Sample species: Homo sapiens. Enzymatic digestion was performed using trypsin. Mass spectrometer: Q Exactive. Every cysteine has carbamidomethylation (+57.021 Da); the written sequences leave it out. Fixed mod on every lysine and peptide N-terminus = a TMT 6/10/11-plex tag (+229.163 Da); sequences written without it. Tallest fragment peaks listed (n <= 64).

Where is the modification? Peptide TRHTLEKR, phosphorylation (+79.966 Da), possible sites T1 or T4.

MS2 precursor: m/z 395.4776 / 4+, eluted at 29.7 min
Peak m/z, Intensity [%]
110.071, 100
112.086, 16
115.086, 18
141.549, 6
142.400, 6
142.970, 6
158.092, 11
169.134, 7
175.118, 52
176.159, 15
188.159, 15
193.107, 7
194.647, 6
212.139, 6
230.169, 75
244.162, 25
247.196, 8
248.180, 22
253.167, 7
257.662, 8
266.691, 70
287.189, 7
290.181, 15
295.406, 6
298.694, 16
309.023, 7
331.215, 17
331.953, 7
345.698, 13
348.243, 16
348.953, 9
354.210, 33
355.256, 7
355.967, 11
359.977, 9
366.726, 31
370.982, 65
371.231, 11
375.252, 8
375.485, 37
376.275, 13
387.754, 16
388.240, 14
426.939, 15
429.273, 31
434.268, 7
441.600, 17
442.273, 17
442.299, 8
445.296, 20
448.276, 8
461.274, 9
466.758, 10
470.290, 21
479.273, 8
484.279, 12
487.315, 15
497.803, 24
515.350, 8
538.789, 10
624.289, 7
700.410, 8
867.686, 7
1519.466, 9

With the modification at T4, the peptide reads TRHT(ph)LEKR. Evidence: b2++ at 244.162 and b2 at 487.315. Fits T4. Does not fit T1.

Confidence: very high
Peak assignments:
110.071 imm. H
112.086 imm. R-NH3
158.092 y1-NH3
175.118 y1
230.169 cleaved tag
244.162 b2++
266.691 y2++
331.215 b1
354.210 b4-H3PO4++
370.982 precursor-H3PO4++++
371.231 precursor-H3PO4++++ 13C
387.754 y4++
429.273 y5-H3PO4++
470.290 b2-NH3
487.315 b2
497.803 y6-H3PO4++
515.350 y2-NH3